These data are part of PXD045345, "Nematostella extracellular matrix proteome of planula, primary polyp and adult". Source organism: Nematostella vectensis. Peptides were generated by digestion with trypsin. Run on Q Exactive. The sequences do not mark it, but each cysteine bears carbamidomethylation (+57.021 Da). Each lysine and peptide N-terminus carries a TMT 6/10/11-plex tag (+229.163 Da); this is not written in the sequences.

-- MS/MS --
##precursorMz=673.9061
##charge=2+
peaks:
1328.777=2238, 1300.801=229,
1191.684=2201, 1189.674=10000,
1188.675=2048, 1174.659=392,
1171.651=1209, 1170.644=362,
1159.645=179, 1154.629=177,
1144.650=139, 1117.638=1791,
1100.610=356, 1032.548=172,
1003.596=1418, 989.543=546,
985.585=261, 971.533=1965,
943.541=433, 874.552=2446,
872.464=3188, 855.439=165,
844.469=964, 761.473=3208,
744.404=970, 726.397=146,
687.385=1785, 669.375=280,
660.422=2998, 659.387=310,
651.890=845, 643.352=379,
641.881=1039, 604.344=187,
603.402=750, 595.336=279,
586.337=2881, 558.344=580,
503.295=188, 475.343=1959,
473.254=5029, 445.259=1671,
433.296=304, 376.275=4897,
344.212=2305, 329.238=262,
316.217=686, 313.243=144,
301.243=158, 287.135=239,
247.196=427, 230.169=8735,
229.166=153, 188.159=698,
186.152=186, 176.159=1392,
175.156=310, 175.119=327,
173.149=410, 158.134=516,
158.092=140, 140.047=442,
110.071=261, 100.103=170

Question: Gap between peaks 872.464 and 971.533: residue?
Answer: The residue matching the gap of 99.069 is valine (V), residue mass 99.068.

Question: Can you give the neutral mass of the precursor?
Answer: (m/z − 1.00728) × 2 = 1345.798 Da.

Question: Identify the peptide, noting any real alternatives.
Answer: NELTGQVK
Confidence: 99%

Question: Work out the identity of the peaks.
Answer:
230.169,intact tag
287.135,int TGQ
316.217,a1
344.212,b1
376.275,y1
445.259,a2
473.254,b2
475.343,y2
558.344,a3
586.337,b3
603.402,y3
659.387,a4
660.422,y4
669.375,b4-18
687.385,b4
726.397,b5-18
744.404,b5
761.473,y5
844.469,a6
855.439,b6-17
872.464,b6
874.552,y6
943.541,a7
971.533,b7
985.585,y7-18
1003.596,y7

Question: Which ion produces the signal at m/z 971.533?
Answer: The m/z 971.533 peak is b7, meaning the first 7 residues (NELTGQV), charge 1+.

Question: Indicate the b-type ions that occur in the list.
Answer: b1, b2, b3, b4, b5, b6 and b7.